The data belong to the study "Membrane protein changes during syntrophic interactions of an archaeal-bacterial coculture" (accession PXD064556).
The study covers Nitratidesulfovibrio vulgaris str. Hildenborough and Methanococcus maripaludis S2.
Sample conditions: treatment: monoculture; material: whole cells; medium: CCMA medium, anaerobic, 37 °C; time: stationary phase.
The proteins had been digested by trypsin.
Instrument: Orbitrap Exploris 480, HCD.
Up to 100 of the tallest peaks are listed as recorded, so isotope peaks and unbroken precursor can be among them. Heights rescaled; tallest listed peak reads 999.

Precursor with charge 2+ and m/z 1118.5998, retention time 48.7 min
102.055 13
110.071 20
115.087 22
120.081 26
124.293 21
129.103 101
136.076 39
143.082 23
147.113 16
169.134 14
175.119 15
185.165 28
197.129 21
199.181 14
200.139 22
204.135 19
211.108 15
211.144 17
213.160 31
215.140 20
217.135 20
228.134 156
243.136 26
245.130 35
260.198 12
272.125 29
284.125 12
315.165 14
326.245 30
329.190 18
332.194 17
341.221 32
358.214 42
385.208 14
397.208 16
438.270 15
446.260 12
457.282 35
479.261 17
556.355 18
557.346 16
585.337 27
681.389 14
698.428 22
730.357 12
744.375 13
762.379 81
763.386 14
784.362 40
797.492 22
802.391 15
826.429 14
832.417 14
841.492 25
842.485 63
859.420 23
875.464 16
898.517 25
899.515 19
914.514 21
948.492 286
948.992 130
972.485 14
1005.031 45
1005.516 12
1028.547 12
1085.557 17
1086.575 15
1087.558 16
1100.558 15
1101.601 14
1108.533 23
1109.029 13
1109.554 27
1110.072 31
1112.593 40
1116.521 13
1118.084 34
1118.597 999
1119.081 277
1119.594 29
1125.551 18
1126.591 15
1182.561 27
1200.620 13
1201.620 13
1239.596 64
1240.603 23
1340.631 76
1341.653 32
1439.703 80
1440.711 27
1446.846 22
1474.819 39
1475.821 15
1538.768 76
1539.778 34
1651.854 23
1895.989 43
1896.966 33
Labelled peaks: -
Matches: no peptide assigned